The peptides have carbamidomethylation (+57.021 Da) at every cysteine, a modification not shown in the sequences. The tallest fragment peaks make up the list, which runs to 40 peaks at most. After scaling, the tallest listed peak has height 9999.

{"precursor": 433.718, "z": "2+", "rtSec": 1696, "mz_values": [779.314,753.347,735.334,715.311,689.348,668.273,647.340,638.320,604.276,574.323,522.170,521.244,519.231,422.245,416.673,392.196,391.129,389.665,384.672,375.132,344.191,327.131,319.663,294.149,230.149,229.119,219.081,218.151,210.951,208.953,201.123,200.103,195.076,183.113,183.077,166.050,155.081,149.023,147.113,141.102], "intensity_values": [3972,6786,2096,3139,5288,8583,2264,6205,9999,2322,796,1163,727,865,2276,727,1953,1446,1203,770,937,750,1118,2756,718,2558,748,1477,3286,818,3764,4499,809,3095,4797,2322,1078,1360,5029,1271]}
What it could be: {"LDTDM[Oxidation]KK": "near certain, 98%"}
Intensity explained: 34%
Bond coverage: 4 of 6
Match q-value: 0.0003
Precursor neutral mass: 865.421 Da
Ion assignments: 147.113 (y1), 422.245 (y3), 638.320 (y5), 319.663 (y5²⁺), 753.347 (y6), 229.119 (b2), 574.323 (y5-CH4SO), 689.348 (y6-CH4SO), 735.334 (y6-H2O), 201.123 (a2)

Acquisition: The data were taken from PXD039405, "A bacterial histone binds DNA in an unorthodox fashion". Conditions of this sample: organism: Bdellovibrio bacteriovorus; material: cells; extract: whole cell extract; method: Q Exactive, HCD, 120 min gradient. Proteolysis was carried out with trypsin. Ions fragmented via HCD.